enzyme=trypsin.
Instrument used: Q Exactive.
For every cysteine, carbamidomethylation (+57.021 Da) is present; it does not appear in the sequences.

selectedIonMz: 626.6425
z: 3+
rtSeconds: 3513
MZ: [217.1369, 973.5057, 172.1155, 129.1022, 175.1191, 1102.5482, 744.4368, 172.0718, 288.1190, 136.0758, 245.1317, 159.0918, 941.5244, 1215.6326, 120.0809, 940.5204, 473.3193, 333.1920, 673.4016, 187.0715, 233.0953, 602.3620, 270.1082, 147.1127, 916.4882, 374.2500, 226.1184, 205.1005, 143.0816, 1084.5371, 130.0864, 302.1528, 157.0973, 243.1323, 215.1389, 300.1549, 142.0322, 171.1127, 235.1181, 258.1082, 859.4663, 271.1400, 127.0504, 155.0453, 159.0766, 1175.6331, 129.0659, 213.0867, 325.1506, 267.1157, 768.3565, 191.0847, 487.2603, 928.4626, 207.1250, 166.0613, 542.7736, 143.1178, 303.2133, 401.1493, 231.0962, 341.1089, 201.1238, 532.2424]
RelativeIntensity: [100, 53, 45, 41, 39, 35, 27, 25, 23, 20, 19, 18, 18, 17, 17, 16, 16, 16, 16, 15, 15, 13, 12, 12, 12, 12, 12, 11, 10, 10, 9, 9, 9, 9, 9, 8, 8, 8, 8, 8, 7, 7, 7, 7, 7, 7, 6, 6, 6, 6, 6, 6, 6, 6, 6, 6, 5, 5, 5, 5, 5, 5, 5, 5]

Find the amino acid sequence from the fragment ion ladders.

The neutral mass of the precursor (m/z 626.6425, 3+) is 1876.906 Da.

Reading the y ions from the C-terminus, with water plus a proton (19.018) as the start:
y1 175.1191: +156.1013 = R
y2 303.2133: +128.0942 = K
y3 374.2500: +71.0367 = A
y4 473.3193: +99.0693 = V
y5 602.3620: +129.0427 = E
y6 673.4016: +71.0396 = A
y7 744.4368: +71.0352 = A
y8 859.4663: +115.0295 = D
y9 916.4882: +57.0219 = G
y10 973.5057: +57.0175 = G
y11 1102.5482: +129.0425 = E
y12 1215.6326: +113.0844 = L/I
Last y -> MH+ (whole peptide): 662.28 = a gap, left open

b ions: N-terminus first, starting mass one proton (1.007):
b2 245.1317: +244.1244 = maybe F + P, or L/I + M; order not shown
b3 302.1528: +57.0211 = G
b5 532.2424: +230.0896 = maybe E + T, or M + V; order not shown

From b 532.2424, y 1215.6326 and the neutral mass: 131.05 = M

Reading, N- to C-terminus: (244.1244 Da)G(230.0896 Da)MLEGGDAAEVAKR (unresolved stretches are given as masses). L = Leu or Ile.

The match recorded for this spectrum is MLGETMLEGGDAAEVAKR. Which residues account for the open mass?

244.1244: ML, 244.125 by calculation
230.0896: ET, 230.090 by calculation
Total: 1876.902 Da calculated, 1876.906 Da from the precursor.

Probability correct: 0.99
Peaks accounted for: 143.0816 [internal-AA]; 143.1178 [internal-LG-CO]; 159.0766 [internal-GE-CO]; 171.1127 [internal-LG]; 175.1191 [y1]; 187.0715 [internal-GE]; 205.1005 [internal-TM-CO]; 213.0867 [internal-ET-H2O]; 215.1389 [internal-LE-CO]; 217.1369 [a2]; 231.0962 [internal-ET]; 233.0953 [internal-TM]; 243.1323 [internal-LE]; 245.1317 [b2]; 258.1082 [internal-DAA]; 270.1082 [internal-GET-H2O]; 288.1190 [internal-GET]; 300.1549 [internal-LGE]; 302.1528 [b3]; 303.2133 [y2]; 374.2500 [y3]; 473.3193 [y4]; 487.2603 [y10++]; 532.2424 [b5]; 542.7736 [y11-H2O++]; 602.3620 [y5]; 673.4016 [y6]; 744.4368 [y7]; 859.4663 [y8]; 916.4882 [y9]; 973.5057 [y10]; 1084.5371 [y11-H2O]; 1102.5482 [y11]; 1215.6326 [y12]